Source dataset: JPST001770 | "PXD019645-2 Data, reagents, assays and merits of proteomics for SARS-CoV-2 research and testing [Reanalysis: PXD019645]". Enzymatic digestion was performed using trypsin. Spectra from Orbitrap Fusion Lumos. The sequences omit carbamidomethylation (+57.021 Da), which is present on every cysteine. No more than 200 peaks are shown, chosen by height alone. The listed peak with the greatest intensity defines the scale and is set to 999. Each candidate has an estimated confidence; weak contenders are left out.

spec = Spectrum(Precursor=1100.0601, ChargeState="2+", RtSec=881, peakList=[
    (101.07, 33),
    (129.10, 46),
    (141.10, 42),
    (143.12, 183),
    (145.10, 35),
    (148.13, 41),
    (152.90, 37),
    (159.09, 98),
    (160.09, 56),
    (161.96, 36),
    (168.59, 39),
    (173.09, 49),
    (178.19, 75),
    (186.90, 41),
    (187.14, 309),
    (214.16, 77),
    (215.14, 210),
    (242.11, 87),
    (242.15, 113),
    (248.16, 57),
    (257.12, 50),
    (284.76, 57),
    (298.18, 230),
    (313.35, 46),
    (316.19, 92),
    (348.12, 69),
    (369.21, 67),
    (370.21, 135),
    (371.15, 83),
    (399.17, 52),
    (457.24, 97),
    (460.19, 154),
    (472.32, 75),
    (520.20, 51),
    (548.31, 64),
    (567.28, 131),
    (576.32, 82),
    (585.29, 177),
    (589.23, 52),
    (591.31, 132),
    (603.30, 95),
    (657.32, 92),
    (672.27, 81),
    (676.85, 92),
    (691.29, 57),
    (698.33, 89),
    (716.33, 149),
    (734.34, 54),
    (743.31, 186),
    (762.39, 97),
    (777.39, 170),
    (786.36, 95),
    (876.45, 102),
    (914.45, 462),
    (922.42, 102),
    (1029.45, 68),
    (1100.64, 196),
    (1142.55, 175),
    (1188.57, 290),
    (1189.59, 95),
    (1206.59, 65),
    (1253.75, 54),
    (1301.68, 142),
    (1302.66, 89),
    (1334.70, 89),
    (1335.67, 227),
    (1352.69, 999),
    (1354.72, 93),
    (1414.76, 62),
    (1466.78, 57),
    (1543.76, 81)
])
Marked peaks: 101.07 imm. Q; 129.10 y1-H2O; 145.10 int TA-CO; 159.09 imm. W; 173.09 int TA; 187.14 a2; 215.14 b2; 248.16 y2; 298.18 b3-H2O; 316.19 b3; 348.12 int SEM; 369.21 b4-H2O; 585.29 b6-H2O; 591.31 y5; 603.30 b6; 676.85 y11++; 716.33 b7-H2O; 734.34 b7; 762.39 int PLLDHW; 777.39 y6; 914.45 y7; 1142.55 y9; 1335.67 y11-NH3; 1352.69 y11
Call: TLTASEMLPLLDHWNTQTK
Posterior probability: 0.99
Elemental formula: C97H155N25O31S; Monoisotopic mass: 2198.1042 Da; Cleavages seen: 10 of 18; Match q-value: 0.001